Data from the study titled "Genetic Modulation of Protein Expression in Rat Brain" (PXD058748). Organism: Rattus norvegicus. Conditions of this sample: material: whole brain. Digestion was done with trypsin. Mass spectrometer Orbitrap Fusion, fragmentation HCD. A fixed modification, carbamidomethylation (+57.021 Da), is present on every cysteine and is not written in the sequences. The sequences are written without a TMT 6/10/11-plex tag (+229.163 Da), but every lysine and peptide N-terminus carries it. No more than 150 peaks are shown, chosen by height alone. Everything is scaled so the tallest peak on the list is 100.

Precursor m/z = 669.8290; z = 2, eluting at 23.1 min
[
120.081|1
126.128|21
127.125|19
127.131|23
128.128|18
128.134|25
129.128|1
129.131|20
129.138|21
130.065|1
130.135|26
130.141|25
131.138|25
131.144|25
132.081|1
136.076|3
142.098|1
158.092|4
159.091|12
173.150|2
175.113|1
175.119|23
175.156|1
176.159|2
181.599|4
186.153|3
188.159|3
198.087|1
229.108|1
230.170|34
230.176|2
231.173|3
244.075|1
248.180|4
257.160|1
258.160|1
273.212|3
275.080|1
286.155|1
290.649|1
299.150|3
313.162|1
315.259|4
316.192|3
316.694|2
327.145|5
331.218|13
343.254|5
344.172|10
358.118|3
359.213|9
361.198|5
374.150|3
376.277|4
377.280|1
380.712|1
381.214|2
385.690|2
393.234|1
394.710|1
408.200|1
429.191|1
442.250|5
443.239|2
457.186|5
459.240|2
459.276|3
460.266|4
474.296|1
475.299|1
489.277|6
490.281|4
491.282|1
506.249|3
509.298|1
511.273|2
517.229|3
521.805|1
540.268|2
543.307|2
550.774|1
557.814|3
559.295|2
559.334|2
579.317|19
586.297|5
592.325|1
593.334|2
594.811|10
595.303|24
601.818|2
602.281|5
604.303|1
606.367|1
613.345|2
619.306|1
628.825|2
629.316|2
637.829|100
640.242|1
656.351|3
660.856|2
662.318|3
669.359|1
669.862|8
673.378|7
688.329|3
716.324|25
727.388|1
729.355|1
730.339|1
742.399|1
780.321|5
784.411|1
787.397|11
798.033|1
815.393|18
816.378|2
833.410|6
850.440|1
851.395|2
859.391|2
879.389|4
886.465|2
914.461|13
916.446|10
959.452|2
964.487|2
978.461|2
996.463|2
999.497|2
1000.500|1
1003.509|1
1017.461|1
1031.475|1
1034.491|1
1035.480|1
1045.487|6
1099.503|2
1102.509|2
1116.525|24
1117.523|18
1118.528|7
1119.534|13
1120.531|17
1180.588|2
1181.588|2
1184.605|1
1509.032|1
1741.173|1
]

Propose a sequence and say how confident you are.
- EM[+15.9949]CNVVWR - 99%

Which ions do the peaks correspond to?
reporter ion 126.128, reporter ion 127.125, reporter ion 127.131, reporter ion 128.128, reporter ion 128.134, reporter ion 129.128, reporter ion 129.131, reporter ion 129.138, reporter ion 130.135, reporter ion 130.141, reporter ion 131.138, reporter ion 131.144, y1-NH3 158.092, Imm-W 159.091, y1 175.119, intact tag 230.170, intact tag isotope 231.173, a1 331.218, y2-NH3 344.172, b1 359.213, y2 361.198, b2-CH4SO 442.250, y3-NH3 443.239, y3 460.266, b2 506.249, y4 559.334, b3-CH4SO 602.281, parent-CH4SO 2+ 637.829, y5-NH3 656.351, y5 673.378, b4-CH4SO 716.324, b4 780.321, b5-CH4SO 815.393, y6-NH3 816.378, y6 833.410, a5 851.395, b5 879.389, b6-CH4SO 914.461, y7-CH4SO 916.446, b6 978.461

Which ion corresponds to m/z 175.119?
m/z 175.119 represents y1, namely the last residue (R), charge 1+.

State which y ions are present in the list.
y1, y2, y3, y4, y5 and y6.

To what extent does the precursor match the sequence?
The theoretical m/z is 669.8284, which gives an error of +0.8 ppm.